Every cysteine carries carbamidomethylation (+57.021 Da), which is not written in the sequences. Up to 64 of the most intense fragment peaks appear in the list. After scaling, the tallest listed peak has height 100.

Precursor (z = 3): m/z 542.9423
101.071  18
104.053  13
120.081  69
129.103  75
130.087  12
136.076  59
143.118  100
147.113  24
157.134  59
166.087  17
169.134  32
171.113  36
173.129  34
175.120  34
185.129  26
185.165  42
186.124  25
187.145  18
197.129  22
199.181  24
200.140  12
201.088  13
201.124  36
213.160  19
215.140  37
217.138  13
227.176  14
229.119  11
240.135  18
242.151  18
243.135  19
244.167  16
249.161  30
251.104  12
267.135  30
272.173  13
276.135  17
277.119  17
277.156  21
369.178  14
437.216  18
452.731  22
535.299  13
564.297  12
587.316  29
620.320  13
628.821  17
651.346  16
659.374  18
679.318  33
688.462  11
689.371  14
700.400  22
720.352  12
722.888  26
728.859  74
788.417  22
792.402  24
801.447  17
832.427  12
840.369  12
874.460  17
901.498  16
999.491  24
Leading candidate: AVAEEKGYQTIFDR (99%)
Chemical formula: C72H111N19O24 | Mass error: +0.1 ppm | Backbone bonds with an ion: 8 of 13 | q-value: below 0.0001 | Stretches of unproven order: A1-V2, G7-Q9, T10-I11, F12-D13
Assignments:
101.071  18 <imm Q>
104.053  13 <unknown>
120.081  69 <imm F>
129.103  75 <unknown>
130.087  12 <unknown>
136.076  59 <imm Y>
143.118  100 <a2>
147.113  24 <unknown>
157.134  59 <unknown>
166.087  17 <unknown>
169.134  32 <unknown>
171.113  36 <b2>
173.129  34 <unknown>
175.120  34 <y1>
185.129  26 <unknown>
185.165  42 <unknown>
186.124  25 <unknown>
187.145  18 <unknown>
197.129  22 <unknown>
199.181  24 <unknown>
200.140  12 <unknown>
201.088  13 <unknown>
201.124  36 <unknown>
213.160  19 <unknown>
215.140  37 <unknown>
217.138  13 <unknown>
227.176  14 <unknown>
229.119  11 <unknown>
240.135  18 <unknown>
242.151  18 <b3>
243.135  19 <unknown>
244.167  16 <unknown>
249.161  30 <unknown>
251.104  12 <unknown>
267.135  30 <unknown>
272.173  13 <unknown>
276.135  17 <unknown>
277.119  17 <unknown>
277.156  21 <unknown>
369.178  14 <unknown>
437.216  18 <y3>
452.731  22 <unknown>
535.299  13 <unknown>
564.297  12 <y9 2+>
587.316  29 <unknown>
620.320  13 <unknown>
628.821  17 <y10 2+>
651.346  16 <y5>
659.374  18 <unknown>
679.318  33 <unknown>
688.462  11 <unknown>
689.371  14 <unknown>
700.400  22 <unknown>
720.352  12 <y12-NH3 2+>
722.888  26 <unknown>
728.859  74 <y12 2+>
788.417  22 <unknown>
792.402  24 <unknown>
801.447  17 <unknown>
832.427  12 <unknown>
840.369  12 <unknown>
874.460  17 <unknown>
901.498  16 <unknown>
999.491  24 <y8>

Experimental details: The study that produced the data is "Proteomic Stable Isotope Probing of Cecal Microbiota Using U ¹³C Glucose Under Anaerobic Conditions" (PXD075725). Sample conditions: organism: mouse cecal microbiota; treatment: 100% U-13C glucose labelling; medium: deoxygenated M9 medium with 0.3 g/L sodium thioglycolate; setting: anaerobic incubation. The protein sample was treated with trypsin for digestion. Fragmentation was carried out by HCD, with Orbitrap Fusion Lumos as the instrument.